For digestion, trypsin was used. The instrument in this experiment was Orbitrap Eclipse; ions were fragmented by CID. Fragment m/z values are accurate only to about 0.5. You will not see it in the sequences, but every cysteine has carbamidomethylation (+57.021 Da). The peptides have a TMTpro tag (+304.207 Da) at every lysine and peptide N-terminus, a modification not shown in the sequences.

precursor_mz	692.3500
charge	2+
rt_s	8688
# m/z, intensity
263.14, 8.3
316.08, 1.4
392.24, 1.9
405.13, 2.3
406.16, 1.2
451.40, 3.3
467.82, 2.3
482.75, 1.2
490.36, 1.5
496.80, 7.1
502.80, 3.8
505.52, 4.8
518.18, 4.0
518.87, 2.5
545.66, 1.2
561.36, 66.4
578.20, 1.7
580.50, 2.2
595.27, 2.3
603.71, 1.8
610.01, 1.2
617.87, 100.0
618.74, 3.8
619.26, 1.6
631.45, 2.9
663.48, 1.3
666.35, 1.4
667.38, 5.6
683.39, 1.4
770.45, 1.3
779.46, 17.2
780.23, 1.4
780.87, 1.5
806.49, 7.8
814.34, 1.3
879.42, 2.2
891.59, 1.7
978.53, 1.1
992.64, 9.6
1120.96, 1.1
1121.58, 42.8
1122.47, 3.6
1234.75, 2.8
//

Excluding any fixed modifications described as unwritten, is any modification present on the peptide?
Modifications to report: none.

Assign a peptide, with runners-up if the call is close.
TVWDWELM
Confidence in the match: 99%
Other possibilities: nothing close

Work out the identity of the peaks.
b6 (1121.58), b5 (992.64), y2 (263.14), b4 (806.49), b2 (505.52), b6 isotope (1122.47), b7 (1234.75), y6 (879.42), y3 (392.24), a3 (663.48)

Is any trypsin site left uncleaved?
There are none.